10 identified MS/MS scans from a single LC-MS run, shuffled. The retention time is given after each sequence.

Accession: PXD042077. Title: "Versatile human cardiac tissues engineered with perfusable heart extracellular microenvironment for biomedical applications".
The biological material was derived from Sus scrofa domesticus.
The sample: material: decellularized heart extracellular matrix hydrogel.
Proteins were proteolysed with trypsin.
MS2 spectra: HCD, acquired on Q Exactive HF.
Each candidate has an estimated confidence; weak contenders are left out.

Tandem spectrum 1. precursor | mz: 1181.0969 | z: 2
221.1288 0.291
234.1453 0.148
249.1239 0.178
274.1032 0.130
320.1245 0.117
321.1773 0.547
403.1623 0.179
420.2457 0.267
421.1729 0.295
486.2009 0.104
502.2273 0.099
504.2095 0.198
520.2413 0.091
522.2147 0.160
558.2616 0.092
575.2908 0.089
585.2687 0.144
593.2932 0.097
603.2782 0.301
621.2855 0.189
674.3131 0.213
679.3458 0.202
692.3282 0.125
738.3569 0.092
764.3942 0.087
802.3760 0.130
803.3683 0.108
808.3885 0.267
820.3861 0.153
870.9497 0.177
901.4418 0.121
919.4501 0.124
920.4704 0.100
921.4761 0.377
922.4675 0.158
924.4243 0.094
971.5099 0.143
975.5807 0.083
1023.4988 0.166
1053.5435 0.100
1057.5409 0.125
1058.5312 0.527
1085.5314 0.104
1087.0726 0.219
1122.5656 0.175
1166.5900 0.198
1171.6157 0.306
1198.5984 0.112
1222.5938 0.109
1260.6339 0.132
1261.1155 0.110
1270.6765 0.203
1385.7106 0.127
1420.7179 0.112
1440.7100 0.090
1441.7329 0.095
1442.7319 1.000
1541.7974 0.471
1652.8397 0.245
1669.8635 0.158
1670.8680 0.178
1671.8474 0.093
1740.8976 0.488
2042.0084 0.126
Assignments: 234.1453: y2 +SK | 321.1773: y3 +S | 420.2457: y4 +V | 679.3458: y6 +C(cam)V | 808.3885: y7 +E | 921.4761: y8 +L | 1058.5312: y9 +H | 1171.6157: y10 +L | 1270.6765: y11 +V | 1385.7106: y12 +D | 1442.7319: y13 +G | 1541.7974: y14 +V | 1669.8635: y15 +Q | 1740.8976: y16 +A | 870.9497: y16^2+ | 249.1239: b2 +TF | 421.1729: b4 +GD | 522.2147: b5 +T | 621.2855: b6 +V | 692.3282: b7 +A | 820.3861: b8 +Q | 919.4501: b9 +V | 1440.7100: b14 | 1652.8397: y15-NH3 | 403.1623: b4-H2O | 504.2095: b5-H2O | 603.2782: b6-H2O | 674.3131: b7-H2O | 802.3760: b8-H2O | 901.4418: b9-H2O | 221.1288: a2 | 593.2932: a6 | 274.1032: internal GDT | 320.1245: internal FGD | 1670.8680: y15 iso1
First choice: TFGDTVAQVGDVLHLEC(cam)VVSSK 99%
RT: 44.5 min

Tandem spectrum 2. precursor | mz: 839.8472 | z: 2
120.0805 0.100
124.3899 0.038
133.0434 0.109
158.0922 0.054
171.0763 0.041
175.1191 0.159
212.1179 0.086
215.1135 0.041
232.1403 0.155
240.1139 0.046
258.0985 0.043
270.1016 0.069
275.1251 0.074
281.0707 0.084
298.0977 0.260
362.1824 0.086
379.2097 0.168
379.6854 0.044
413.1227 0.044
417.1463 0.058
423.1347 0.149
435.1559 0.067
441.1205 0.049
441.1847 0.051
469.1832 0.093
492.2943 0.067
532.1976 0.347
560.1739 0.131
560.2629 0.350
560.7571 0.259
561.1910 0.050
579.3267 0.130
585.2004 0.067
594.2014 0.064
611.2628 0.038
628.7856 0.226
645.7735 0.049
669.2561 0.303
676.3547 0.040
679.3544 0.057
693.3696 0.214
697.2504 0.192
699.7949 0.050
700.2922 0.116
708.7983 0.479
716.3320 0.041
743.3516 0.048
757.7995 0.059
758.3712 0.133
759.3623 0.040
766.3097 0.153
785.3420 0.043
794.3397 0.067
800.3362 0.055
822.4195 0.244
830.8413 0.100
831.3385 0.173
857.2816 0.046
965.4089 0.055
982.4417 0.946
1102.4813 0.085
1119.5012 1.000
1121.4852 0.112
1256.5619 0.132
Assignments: 175.1191: y1 +R | 232.1403: y2 +G | 379.2097: y3 +F | 492.2943: y4 +L | 579.3267: y5 +S | 693.3696: y6 +N | 822.4195: y7 +E | 982.4417: y8 +C(cam) | 1119.5012: y9 +H | 1256.5619: y10 +H | 628.7856: y10^2+ | 708.7983: y11^2+ +C(cam) | 766.3097: y12^2+ +D | 423.1347: b3 +FDC(cam) | 697.2504: b5 +HH | 857.2816: b6 +C(cam) | 594.2014: b9^2+ +ENS | 158.0922: y1-NH3 | 215.1135: y2-NH3 | 362.1824: y3-NH3 | 965.4089: y8-NH3 | 1102.4813: y9-NH3 | 699.7949: y11-H2O^2+ | 700.2922: y11-NH3^2+ | 757.7995: y12-NH3^2+ | 585.2004: b9-H2O^2+ | 669.2561: a5 | 830.8413: prec-H2O^2+ | 831.3385: prec-NH3^2+ | 270.1016: internal C(cam)H-CO | 275.1251: internal HH | 298.0977: internal C(cam)H | 413.1227: internal DC(cam)H | 435.1559: internal C(cam)HH | 120.0805: F immonium | 133.0434: C(cam) immonium
First choice: FDC(cam)HHC(cam)ENSLFGR 99%
RT: 30.8 min

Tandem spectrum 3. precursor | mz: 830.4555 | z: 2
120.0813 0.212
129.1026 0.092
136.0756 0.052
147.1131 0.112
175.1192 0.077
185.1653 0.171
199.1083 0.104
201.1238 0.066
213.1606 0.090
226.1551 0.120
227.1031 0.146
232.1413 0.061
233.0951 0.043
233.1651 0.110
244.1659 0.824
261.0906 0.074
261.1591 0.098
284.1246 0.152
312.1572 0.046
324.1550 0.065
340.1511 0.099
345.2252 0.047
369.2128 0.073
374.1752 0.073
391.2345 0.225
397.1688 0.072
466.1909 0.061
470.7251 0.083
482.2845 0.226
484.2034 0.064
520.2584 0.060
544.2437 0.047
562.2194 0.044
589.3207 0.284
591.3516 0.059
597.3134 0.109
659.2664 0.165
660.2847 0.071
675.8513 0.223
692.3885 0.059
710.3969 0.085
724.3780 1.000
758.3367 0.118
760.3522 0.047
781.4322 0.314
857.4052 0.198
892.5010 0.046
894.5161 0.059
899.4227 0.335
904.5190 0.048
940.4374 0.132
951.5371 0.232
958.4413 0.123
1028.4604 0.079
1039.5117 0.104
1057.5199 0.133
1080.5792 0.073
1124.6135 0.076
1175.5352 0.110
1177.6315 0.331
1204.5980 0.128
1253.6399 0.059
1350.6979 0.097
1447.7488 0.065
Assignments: 147.1131: y1 +K | 244.1659: y2 +P | 391.2345: y3 +F | 591.3516: y5 +TV | 904.5190: y8 +DVV | 1253.6399: y11 +EGY | 1350.6979: y12 +P | 675.8513: y12^2+ | 1447.7488: y13 +P | 724.3780: y13^2+ | 213.1606: b2 +VI | 129.1026: y1-H2O | 226.1551: y2-H2O | 185.1653: a2 | 284.1246: internal PEG | 324.1550: internal PPE | 544.2437: internal PPEGY | 562.2194: internal PEGYD | 659.2664: internal PPEGYD | 120.0813: F immonium | 136.0756: Y immonium
First choice: VIPPEGYDVVTVFPK 99%
Another precursor seems to contribute: EMLLFEPAAPEDSGR (2+), giving 175.1192: y1 | 232.1413: y2 | 261.0906: b2 | 374.1752: b3 | 899.4227: y9 | 1028.4604: y10 | 1175.5352: y11
RT: 42.0 min

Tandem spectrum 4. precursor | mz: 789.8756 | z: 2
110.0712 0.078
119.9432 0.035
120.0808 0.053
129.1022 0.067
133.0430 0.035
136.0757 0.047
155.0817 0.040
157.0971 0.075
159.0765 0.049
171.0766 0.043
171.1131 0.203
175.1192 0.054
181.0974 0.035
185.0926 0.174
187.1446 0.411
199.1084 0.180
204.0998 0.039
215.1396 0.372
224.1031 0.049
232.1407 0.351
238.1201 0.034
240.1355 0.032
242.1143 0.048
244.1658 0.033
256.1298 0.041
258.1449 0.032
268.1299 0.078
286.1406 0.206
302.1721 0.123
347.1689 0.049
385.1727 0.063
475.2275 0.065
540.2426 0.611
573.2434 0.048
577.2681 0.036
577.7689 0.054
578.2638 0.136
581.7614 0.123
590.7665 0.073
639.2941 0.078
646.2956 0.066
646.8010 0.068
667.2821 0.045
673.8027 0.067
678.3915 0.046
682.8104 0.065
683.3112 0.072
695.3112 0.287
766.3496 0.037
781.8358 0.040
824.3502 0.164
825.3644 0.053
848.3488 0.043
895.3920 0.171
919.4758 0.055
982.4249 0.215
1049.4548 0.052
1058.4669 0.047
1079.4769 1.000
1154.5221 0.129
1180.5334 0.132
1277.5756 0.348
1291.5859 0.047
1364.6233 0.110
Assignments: 175.1192: y1 +R | 232.1407: y2 +G | 347.1689: y3 +D | 475.2275: y4 +Q | 695.3112: y6 +GY | 824.3502: y7 +E | 895.3920: y8 +A | 982.4249: y9 +S | 1079.4769: y10 +P | 540.2426: y10^2+ | 1180.5334: y11 +T | 590.7665: y11^2+ | 1277.5756: y12 +P | 639.2941: y12^2+ | 1364.6233: y13 +S | 682.8104: y13^2+ | 215.1396: b2 +TL | 302.1721: b3 +S | 581.7614: y11-H2O^2+ | 673.8027: y13-H2O^2+ | 187.1446: a2 | 157.0971: internal SP-CO | 159.0765: internal SA | 171.1131: internal PT-CO | 181.0974: internal PT-H2O | 185.0926: internal SP | 199.1084: internal PT | 238.1201: internal PSA-H2O | 256.1298: internal PSA | 268.1299: internal SPT-H2O | 286.1406: internal SPT | 385.1727: internal PSAE | 136.0757: Y immonium | 683.3112: y13^2+ iso1
First choice: TLSPTPSAEGYQDGR 99%
RT: 31.6 min

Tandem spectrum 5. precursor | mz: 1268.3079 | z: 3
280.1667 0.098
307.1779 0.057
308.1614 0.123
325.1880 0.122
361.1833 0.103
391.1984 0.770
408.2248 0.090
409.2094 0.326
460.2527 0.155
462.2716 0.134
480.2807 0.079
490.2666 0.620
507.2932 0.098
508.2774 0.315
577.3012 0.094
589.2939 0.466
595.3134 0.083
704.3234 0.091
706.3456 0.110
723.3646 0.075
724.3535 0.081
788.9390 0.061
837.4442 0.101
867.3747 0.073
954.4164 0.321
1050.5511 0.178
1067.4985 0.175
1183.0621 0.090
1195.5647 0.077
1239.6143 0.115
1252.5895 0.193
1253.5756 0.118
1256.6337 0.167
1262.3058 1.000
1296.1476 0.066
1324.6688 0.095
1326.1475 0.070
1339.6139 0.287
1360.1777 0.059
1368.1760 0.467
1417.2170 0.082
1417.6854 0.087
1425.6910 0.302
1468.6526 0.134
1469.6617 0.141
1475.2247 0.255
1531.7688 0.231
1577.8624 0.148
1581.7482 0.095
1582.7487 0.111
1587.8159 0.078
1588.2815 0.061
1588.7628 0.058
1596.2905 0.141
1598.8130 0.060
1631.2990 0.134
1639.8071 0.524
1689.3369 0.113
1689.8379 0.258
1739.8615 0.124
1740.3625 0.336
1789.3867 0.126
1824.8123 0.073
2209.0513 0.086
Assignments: 361.1833: y3 +GER | 460.2527: y4 +V | 589.2939: y5 +E | 704.3234: y6 +D | 867.3747: y7 +Y | 954.4164: y8 +S | 1067.4985: y9 +I | 1195.5647: y10 +Q | 1252.5895: y11 +G | 1339.6139: y12 +S | 1468.6526: y13 +E | 1581.7482: y14 +L | 1824.8123: y16 +NE | 2209.0513: y20 | 1183.0621: y21^2+ +R | 1239.6143: y22^2+ +L | 1296.1476: y23^2+ +I | 1324.6688: y24^2+ +G | 1368.1760: y25^2+ +S | 1425.6910: y26^2+ +D | 1475.2247: y27^2+ +V | 1531.7688: y28^2+ +L | 1596.2905: y29^2+ +E | 1639.8071: y30^2+ +S | 1689.3369: y31^2+ +V | 1739.8615: y32^2+ +T | 1789.3867: y33^2+ +V | 325.1880: b3 +QPV | 1631.2990: y30-NH3^2+ | 307.1779: b3-H2O | 308.1614: b3-NH3 | 408.2248: b4-H2O | 409.2094: b4-NH3 | 507.2932: b5-H2O | 508.2774: b5-NH3 | 595.3134: b6-NH3 | 723.3646: b7-H2O | 724.3535: b7-NH3 | 837.4442: b8-NH3 | 1050.5511: b10-H2O | 1577.8624: b15-NH3 | 788.9390: b15-H2O^2+ | 1360.1777: b26-NH3^2+ | 1598.8130: b30-H2O^2+ | 1262.3058: prec-H2O^3+ | 1469.6617: y13 iso1 | 1582.7487: y14 iso1 | 1689.8379: y31^2+ iso1 | 1740.3625: y32^2+ iso1
First choice: QPVTVSELVDSGILRPSTVNELESGQISYDEVGER 99%
RT: 44.7 min

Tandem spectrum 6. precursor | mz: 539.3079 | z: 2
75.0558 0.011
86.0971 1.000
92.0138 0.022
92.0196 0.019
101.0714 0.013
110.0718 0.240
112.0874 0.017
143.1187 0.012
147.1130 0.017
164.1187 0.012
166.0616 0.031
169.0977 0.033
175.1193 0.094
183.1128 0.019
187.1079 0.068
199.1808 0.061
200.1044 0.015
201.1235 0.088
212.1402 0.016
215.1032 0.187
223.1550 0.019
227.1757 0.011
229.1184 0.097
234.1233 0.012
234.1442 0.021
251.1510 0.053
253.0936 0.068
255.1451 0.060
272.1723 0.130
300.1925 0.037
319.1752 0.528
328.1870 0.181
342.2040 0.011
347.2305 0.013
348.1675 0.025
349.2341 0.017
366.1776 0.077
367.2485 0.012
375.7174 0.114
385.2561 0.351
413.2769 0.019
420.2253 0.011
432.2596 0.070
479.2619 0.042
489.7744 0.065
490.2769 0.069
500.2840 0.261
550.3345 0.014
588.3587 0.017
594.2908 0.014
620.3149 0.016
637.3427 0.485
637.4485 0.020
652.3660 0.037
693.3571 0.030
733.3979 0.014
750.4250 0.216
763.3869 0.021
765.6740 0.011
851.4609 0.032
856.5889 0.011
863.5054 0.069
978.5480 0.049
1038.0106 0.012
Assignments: 175.1193: y1 +R | 272.1723: y2 +P | 385.2561: y3 +L | 500.2840: y4 +D | 637.3427: y5 +H | 319.1752: y5^2+ | 750.4250: y6 +I | 375.7174: y6^2+ | 863.5054: y7 +I | 432.2596: y7^2+ | 489.7744: y8^2+ +D | 215.1032: b2 +VD | 328.1870: b3 +I | 693.3571: b6 +IHD | 255.1451: y2-NH3 | 367.2485: y3-H2O | 620.3149: y5-NH3 | 733.3979: y6-NH3 | 187.1079: a2 | 300.1925: a3 | 199.1808: internal II-CO | 201.1235: internal DI-CO | 223.1550: internal IH-CO | 227.1757: internal II | 229.1184: internal DI | 251.1510: internal IH | 253.0936: internal HD | 342.2040: internal DII | 366.1776: internal IHD | 479.2619: internal DIIH | 86.0971: L/I immonium | 110.0718: H immonium | 112.0874: R-NH3 immonium | 490.2769: y8^2+ iso1
First choice: VDIIHDLPR 99%
RT: 35.3 min

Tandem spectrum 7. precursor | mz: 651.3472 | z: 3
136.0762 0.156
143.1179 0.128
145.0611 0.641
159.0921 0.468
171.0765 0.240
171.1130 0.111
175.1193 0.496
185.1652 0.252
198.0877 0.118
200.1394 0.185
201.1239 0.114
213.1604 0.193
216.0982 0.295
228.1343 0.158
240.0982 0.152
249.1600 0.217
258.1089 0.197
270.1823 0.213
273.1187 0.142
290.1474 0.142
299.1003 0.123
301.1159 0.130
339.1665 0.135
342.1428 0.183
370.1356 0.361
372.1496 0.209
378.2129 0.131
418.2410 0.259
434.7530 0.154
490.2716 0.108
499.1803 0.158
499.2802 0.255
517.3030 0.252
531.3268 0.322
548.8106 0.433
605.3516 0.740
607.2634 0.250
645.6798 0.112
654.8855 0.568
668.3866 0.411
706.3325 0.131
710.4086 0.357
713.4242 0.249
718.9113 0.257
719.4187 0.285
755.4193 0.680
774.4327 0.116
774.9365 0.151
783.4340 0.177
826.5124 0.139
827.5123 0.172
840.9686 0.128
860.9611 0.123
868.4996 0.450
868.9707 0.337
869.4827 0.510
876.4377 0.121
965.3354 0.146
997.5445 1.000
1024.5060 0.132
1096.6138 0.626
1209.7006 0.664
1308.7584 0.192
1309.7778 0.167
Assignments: 175.1193: y1 +R | 290.1474: y2 +D | 418.2410: y3 +K | 531.3268: y4 +L | 668.3866: y5 +H | 755.4193: y6 +S | 378.2129: y6^2+ | 868.4996: y7 +L | 434.7530: y7^2+ | 997.5445: y8 +E | 499.2802: y8^2+ | 1096.6138: y9 +V | 548.8106: y9^2+ | 1209.7006: y10 +L | 605.3516: y10^2+ | 1308.7584: y11 +V | 654.8855: y11^2+ | 718.9113: y12^2+ +Q | 783.4340: y13^2+ +E | 868.9707: y15^2+ +GN | 145.0611: b2 +SG | 216.0982: b3 +A | 273.1187: b4 +G | 490.2716: y8-H2O^2+ | 710.4086: y12-NH3^2+ | 774.4327: y13-H2O^2+ | 198.0877: b3-H2O | 370.1356: b5-NH3 | 499.1803: b6-NH3 | 185.1652: internal VL-CO | 200.1394: internal QV-CO | 201.1239: internal LS | 213.1604: internal VL | 228.1343: internal QV | 240.0982: internal EQ-H2O | 258.1089: internal EQ | 301.1159: internal GNE | 372.1496: internal NEQ | 719.4187: y12^2+ iso1 | 774.9365: y13-H2O^2+ iso1
First choice: SGAGNEQVLVELSHLKDR 99%
RT: 36.2 min

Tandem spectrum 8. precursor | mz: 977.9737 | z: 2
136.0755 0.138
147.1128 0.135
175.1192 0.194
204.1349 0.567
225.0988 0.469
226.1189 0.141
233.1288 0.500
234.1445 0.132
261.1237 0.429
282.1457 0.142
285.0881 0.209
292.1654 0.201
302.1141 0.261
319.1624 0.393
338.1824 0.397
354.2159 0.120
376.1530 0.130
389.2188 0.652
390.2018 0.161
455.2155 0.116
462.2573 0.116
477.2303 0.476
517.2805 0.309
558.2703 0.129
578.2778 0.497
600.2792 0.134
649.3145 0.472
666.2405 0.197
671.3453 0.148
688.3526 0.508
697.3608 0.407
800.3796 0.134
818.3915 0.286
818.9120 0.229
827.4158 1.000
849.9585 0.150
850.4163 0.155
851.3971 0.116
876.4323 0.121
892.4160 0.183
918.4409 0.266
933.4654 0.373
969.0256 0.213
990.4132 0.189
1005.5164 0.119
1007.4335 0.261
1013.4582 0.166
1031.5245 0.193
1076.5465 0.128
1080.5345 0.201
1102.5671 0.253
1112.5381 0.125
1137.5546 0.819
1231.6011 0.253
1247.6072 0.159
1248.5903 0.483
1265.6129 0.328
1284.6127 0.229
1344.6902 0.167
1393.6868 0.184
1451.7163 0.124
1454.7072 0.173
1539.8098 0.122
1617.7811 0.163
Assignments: 147.1128: y1 +K | 204.1349: y2 +G | 319.1624: y3 +D | 390.2018: y4 +A | 477.2303: y5 +S | 578.2778: y6 +T | 649.3145: y7 +A | 933.4654: y10 +GNI | 1080.5345: y11 +F | 1137.5546: y12 +G | 1265.6129: y13 +Q | 697.3608: y14^2+ +K | 827.4158: y16^2+ +PY | 302.1141: b2 +WD | 818.3915: b6 | 1247.6072: y13-H2O | 1248.5903: y13-NH3 | 688.3526: y14-H2O^2+ | 800.3796: b6-H2O | 233.1288: internal PY-CO | 261.1237: internal PY | 292.1654: internal YK | 376.1530: internal DPY | 389.2188: internal PYK | 517.2805: internal PYKQ | 136.0755: Y immonium
First choice: WDPYKQGFGNIATSADGK 99%
RT: 36.9 min

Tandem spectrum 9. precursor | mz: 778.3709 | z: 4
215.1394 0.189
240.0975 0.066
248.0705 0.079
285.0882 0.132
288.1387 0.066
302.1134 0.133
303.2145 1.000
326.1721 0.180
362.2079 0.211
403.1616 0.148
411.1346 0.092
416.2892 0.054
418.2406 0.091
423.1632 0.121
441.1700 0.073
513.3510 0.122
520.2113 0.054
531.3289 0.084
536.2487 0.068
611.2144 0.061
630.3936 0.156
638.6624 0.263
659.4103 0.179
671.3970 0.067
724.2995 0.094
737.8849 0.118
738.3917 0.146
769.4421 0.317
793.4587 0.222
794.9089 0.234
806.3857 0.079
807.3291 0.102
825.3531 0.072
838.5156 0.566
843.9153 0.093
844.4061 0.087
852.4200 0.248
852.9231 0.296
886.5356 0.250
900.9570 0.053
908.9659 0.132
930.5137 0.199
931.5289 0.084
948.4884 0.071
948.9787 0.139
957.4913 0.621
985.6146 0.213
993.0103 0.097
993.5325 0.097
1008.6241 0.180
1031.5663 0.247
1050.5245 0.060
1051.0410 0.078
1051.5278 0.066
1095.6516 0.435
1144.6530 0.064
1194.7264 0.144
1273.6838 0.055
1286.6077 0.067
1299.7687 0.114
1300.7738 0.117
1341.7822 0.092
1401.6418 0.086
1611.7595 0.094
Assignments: 303.2145: y2 +KR | 418.2406: y3 +D | 531.3289: y4 +I | 630.3936: y5 +V | 793.4587: y6 +Y | 930.5137: y7 +H | 1031.5663: y8 +T | 1144.6530: y9 +I | 1273.6838: y10 +E | 737.8849: y13^2+ +GGS | 794.9089: y14^2+ +N | 852.4200: y15^2+ +D | 908.9659: y16^2+ +L | 957.4913: y17^2+ +P | 638.6624: y17^3+ | 993.0103: y18^2+ +A | 1050.5245: y19^2+ +D | 611.2144: b5 | 724.2995: b6 +L | 825.3531: b7 +T | 843.9153: y15-NH3^2+ | 948.4884: y17-H2O^2+ | 948.9787: y17-NH3^2+ | 807.3291: b7-H2O | 215.1394: internal LT | 248.0705: internal SC(cam) | 302.1134: internal WD | 326.1721: internal PLD | 403.1616: internal TWD | 411.1346: internal SC(cam)Y | 738.3917: y13^2+ iso1 | 852.9231: y15^2+ iso1
First choice: AESC(cam)YLTWDAPLDNGGSEITHYVIDKR 99%
RT: 40.8 min

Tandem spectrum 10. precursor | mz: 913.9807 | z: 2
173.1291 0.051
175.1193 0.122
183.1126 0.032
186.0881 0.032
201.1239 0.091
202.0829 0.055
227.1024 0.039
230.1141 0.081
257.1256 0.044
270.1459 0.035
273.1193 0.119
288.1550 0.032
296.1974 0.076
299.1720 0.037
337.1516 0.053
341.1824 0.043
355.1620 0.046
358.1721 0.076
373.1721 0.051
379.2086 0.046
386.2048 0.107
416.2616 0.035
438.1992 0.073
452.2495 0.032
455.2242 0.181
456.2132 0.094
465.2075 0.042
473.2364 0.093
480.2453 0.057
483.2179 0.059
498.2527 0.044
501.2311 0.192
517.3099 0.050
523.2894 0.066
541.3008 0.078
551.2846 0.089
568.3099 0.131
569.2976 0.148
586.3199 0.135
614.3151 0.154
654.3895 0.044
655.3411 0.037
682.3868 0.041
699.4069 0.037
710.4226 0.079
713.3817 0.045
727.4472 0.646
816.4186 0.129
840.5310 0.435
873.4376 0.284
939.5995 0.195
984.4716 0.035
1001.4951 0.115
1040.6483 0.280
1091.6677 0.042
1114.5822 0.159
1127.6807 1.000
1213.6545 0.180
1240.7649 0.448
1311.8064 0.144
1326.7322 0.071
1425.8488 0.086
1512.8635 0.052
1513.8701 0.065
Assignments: 175.1193: y1 +R | 379.2086: y3 +GF | 816.4186: y7 | 873.4376: y8 +G | 1001.4951: y9 +Q | 1114.5822: y10 +L | 1213.6545: y11 +V | 1326.7322: y12 +I | 373.1721: b3 +(ac)-TTQ | 501.2311: b4 +Q | 614.3151: b5 +I | 713.3817: b6 +V | 984.4716: y9-NH3 | 227.1024: b2-H2O | 355.1620: b3-H2O | 483.2179: b4-H2O | 473.2364: a4 | 299.1720: internal LQG | 358.1721: internal TQQ
First choice: (ac)-TTQQIVLQGPGPWGFR 99%
Another precursor seems to contribute: LSLSNAISTVLPLTQLR (2+), giving 201.1239: b2 | 416.2616: y3 | 517.3099: y4 | 586.3199: b6 | 699.4069: b7 | 727.4472: y6 | 840.5310: y7 | 939.5995: y8 | 1040.6483: y9 | 1127.6807: y10 | 1240.7649: y11 | 1311.8064: y12 | 1425.8488: y13
RT: 48.2 min